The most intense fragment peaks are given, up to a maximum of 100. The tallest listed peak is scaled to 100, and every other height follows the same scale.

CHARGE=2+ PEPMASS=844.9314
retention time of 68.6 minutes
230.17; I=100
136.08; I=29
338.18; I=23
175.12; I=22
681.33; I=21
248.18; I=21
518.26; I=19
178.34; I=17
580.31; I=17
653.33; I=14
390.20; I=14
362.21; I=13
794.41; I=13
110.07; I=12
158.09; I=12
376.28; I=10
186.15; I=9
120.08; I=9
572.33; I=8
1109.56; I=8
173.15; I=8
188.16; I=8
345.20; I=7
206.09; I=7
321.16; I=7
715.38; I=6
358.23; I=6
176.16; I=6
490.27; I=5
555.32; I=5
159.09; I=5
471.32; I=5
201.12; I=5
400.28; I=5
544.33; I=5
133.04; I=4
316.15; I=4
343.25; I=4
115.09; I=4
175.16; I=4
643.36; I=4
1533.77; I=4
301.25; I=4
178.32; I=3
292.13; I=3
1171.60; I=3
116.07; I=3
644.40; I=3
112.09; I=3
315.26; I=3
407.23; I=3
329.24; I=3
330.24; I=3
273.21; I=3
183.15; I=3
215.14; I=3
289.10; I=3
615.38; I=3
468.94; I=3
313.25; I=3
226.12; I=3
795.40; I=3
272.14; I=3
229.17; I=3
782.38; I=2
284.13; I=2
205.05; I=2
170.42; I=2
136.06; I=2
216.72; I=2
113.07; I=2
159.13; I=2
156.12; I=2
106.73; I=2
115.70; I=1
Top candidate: (tmt)-C(cam)QYILSDLEYR
Match probability: 99%
Other possibilities: n/a
Modified residues: a TMT 6/10/11-plex tag on the N-terminus and carbamidomethylation on C1
Molecular formula: C72[13C]4H118N17[15N]O23S
Precursor error: +2.4 ppm
Share of listed intensity explained: 56%
Cleavages seen: 8 of 10
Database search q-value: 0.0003
Protein's organism: Homo sapiens
Observed mass: 1687.848 Da
Residues whose order the peaks leave open: S6-D7, L8-E9
Identified fragments:
  175.12 y1
  338.18 y2
  580.31 y4
  782.38 y6
  1171.60 y9
  390.20 b1
  518.26 b2
  681.33 b3
  794.41 b4
  1109.56 b7
  158.09 y1-NH3
  321.16 y2-NH3
  362.21 a1
  490.27 a2
  653.33 a3
  316.15 int(LSD)
  112.09 immonium R-NH3
  133.04 immonium C(cam)
  136.08 immonium Y
  230.17 tag ion

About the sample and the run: The sample was sourced from Homo sapiens. The sample: material: lower extremity artery. Cleavage enzyme: trypsin. Mass spectrometer TripleTOF 5600, fragmentation HCD.